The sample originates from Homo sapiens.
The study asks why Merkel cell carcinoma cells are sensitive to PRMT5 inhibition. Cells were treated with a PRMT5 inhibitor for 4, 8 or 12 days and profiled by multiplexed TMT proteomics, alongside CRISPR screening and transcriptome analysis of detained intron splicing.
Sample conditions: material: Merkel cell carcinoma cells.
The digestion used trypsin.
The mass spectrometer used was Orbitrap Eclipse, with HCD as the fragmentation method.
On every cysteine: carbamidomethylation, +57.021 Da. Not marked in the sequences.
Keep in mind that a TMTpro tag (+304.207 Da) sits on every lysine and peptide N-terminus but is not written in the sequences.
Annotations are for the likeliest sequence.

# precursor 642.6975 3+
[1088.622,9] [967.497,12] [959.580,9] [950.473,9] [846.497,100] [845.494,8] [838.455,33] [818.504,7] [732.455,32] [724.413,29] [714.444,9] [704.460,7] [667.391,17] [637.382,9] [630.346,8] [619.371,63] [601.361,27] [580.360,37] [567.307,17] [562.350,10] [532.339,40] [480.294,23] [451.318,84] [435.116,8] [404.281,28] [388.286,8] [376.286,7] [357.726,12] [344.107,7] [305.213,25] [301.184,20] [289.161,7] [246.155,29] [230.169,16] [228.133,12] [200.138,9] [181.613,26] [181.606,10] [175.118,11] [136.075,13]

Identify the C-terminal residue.
Lysine (K).

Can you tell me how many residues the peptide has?
The peptide has 12 residues.

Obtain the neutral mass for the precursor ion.
Mass (neutral) 1925.071 Da, computed as (m/z − 1.00728) × 3.

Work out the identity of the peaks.
200.138 [LN-CO internal], 228.133 [LN internal], 305.213 [whole tag], 376.286 [a1], 404.281 [b1], 451.318 [y1], 532.339 [b2], 562.350 [y2-H2O], 580.360 [y2], 601.361 [b3-H2O], 619.371 [b3], 667.391 [y3], 704.460 [a4], 714.444 [b4-H2O], 724.413 [y4], 732.455 [b4], 818.504 [a5], 838.455 [y5], 846.497 [b5], 950.473 [y6-NH3], 959.580 [b6], 967.497 [y6], 1088.622 [b7]

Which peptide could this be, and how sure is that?
VQSLNIENGSEK, almost certain

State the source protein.
Thyroid receptor-interacting protein 11 (TRIP11, Q15643), residues 999 to 1010.

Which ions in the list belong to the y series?
y1, y2, y3, y4, y5 and y6.

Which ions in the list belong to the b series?
b1, b2, b3, b4, b5, b6 and b7.